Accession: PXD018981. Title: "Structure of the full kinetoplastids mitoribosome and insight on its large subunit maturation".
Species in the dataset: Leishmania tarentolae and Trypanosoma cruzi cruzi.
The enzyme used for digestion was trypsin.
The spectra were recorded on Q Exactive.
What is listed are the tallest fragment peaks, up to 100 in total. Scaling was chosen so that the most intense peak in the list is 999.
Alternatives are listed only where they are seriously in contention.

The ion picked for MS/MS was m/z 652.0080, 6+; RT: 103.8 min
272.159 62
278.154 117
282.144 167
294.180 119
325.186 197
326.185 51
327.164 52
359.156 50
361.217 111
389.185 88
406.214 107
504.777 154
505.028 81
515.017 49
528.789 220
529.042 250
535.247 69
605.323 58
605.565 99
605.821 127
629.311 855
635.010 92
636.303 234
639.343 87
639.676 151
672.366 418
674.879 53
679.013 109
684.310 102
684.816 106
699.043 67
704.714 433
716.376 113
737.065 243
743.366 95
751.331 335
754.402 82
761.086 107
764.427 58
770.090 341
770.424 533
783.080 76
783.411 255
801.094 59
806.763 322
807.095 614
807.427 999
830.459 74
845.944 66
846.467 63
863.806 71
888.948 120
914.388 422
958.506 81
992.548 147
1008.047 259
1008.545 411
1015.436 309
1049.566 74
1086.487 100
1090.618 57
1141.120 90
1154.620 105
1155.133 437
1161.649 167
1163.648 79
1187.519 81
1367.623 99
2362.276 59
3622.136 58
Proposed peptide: TIPINPQKPFKLHTAGRDDVPPVPTTATYDTEQMK
Probability correct: 90%
Other possibilities: n/a
Molecular formula: C174H276N46O54S | Monoisotopic mass: 3905.9986 Da | Precursor mass error: +1.5 ppm | Stretches of unproven order: T1-Q7, K8-D18, D19-P21, P22-T25, M34-K35
Peak labels:
- 278.154: y2
- 294.180: b3-H2O
- 325.186: int PIN
- 359.156: int TEQ
- 389.185: y3-NH3
- 406.214: y3
- 535.247: y4
- 636.303: y5
- 672.366: b18^3+
- 684.310: y12-H2O^2+
- 684.816: y12-NH3^2+
- 751.331: y6
- 764.427: b7
- 914.388: y7
- 1008.047: b18^2+
- 1008.545: b18^2+ M+1
- 1015.436: y8
- 1086.487: y9
- 1154.620: b21-H2O^2+
- 1155.133: b21-NH3^2+
- 1163.648: b21^2+
- 1187.519: y10
- 1367.623: y12-H2O